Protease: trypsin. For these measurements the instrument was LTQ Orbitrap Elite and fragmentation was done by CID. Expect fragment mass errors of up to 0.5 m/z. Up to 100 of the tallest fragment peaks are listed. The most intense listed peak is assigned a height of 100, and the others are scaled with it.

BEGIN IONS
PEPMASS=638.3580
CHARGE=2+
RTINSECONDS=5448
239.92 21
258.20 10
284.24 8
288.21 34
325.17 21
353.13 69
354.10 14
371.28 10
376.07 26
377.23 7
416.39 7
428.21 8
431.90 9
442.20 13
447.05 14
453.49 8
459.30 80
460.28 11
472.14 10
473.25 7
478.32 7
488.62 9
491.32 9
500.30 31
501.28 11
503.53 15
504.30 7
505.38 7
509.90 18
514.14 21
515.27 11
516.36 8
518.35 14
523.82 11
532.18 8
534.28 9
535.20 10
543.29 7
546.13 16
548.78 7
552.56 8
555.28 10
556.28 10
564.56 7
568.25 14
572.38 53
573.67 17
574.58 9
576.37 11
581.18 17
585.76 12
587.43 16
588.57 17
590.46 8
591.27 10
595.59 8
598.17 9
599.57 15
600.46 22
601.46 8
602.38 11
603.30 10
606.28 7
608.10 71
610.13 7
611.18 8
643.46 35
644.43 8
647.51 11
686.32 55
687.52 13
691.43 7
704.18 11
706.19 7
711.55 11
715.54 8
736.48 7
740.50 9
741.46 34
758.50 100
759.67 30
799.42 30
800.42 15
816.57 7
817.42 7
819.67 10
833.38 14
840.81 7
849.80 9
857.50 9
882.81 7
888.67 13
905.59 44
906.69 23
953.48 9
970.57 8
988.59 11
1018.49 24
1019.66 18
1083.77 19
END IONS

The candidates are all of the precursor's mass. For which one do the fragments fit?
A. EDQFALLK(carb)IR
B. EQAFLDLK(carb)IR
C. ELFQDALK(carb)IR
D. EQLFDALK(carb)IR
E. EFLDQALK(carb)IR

Chosen: D (EQLFDALK(carb)IR).

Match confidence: fairly high, 90%
Marked peaks:
b2	258.20
y2	288.21
b3-H2O	353.13
b3	371.28
y7²⁺	453.49
y3	459.30
y3 isotope	460.28
b4-H2O	500.30
y8²⁺	509.90
b4	518.35
y4	572.38
y5	643.46
y5 isotope	644.43
b6-H2O	686.32
b6-H2O isotope	687.52
y6-H2O	740.50
y6-NH3	741.46
y6	758.50
y6 isotope	759.67
b7-H2O	799.42
b7	817.42
y7	905.59
y7 isotope	906.69
b8-H2O	970.57
b8	988.59
y8	1018.49
y8 isotope	1019.66